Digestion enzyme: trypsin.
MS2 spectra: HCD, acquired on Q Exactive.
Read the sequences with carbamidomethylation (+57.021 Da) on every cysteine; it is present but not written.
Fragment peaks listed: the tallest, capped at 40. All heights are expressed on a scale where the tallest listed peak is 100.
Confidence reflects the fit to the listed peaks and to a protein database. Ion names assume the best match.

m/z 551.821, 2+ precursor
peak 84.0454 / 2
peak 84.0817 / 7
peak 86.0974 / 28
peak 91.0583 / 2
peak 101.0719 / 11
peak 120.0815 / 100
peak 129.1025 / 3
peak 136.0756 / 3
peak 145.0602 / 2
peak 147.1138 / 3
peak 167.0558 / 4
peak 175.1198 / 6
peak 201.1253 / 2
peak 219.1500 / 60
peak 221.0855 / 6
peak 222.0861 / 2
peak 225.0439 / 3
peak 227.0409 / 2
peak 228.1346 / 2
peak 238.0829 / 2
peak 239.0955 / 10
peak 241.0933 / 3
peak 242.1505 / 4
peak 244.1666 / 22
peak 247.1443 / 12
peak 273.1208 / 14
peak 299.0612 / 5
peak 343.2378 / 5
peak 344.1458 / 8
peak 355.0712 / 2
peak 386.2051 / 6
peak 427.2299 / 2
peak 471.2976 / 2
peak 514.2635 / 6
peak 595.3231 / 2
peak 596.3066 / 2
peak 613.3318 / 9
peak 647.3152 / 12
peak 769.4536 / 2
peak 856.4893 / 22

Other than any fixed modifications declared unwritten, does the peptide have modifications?
None to report.

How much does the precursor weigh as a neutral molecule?
1101.627 Da, calculated as (m/z − 1.00728) × 2.

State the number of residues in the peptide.
Its length is 10 residues.

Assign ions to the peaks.
* 84.0454 = imm. Q-NH3
* 84.0817 = imm. K-NH3
* 86.0974 = imm. L/I
* 101.0719 = imm. Q
* 120.0815 = imm. F
* 129.1025 = y1-H2O
* 145.0602 = int. SG
* 147.1138 = y1
* 219.1500 = a2
* 228.1346 = int. QV
* 242.1505 = int. QI
* 244.1666 = y2
* 247.1443 = b2
* 273.1208 = int. SGQ
* 343.2378 = y3
* 386.2051 = int. SGQI
* 427.2299 = int. GQIQ
* 471.2976 = y4
* 769.4536 = y7
* 856.4893 = y8

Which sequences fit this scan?
1. FVSGQIQVPK | 0.99

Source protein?
HIT domain-containing protein (DDB_G0289439, Q54HJ0), residues 27 to 36.

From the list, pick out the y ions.
y1, y2, y3, y4, y7 and y8.